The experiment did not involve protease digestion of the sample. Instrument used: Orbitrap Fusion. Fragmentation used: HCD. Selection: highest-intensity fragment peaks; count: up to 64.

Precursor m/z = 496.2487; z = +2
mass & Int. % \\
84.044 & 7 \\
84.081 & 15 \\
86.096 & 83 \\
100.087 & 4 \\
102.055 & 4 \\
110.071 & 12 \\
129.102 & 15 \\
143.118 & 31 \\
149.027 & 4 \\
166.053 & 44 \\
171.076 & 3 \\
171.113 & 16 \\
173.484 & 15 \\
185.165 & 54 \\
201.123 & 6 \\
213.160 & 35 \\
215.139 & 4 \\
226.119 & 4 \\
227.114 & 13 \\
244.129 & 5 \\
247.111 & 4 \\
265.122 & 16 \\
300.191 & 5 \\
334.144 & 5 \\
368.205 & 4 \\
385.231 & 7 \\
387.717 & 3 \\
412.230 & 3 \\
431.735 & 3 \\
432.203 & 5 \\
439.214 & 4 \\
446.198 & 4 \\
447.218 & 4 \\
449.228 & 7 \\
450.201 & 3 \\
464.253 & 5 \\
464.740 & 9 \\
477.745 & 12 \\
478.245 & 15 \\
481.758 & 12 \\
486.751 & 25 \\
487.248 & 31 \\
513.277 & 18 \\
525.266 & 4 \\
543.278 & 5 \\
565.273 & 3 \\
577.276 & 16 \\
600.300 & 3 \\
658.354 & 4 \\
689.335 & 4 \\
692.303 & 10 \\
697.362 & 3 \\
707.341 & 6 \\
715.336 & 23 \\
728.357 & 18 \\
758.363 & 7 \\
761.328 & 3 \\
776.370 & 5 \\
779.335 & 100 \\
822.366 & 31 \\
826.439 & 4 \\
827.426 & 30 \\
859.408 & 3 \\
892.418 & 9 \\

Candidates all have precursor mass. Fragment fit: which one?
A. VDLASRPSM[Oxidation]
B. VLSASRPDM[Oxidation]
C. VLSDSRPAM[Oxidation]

C fits best. Matching b and y ions: 3 for A, 7 for B and 10 for C.

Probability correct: 99%
Fragment ions: 86.096 [Imm-L/I], 102.055 [y1-CH4SO+], 166.053 [y1+], 185.165 [a2+], 201.123 [int LS], 213.160 [b2+], 300.191 [b3+], 334.144 [y3+], 412.230 [int SRPA], 446.198 [int SDSR], 513.277 [y5-CH4SO+], 577.276 [y5+], 658.354 [b6+], 692.303 [y6+], 715.336 [y7-CH4SO+], 761.328 [y7-H2O+], 779.335 [y7+], 826.439 [b8+], 892.418 [y8+]
Probably co-isolated: GLDKEGQVM[Oxidation] (2+, m/z 496.74): 171.113 [b2+], 265.122 [y2+], 450.201 [y4+], 543.278 [b5+], 600.300 [b6+], 707.341 [y6+], 728.357 [b7+], 822.366 [y7+], 827.426 [b8+]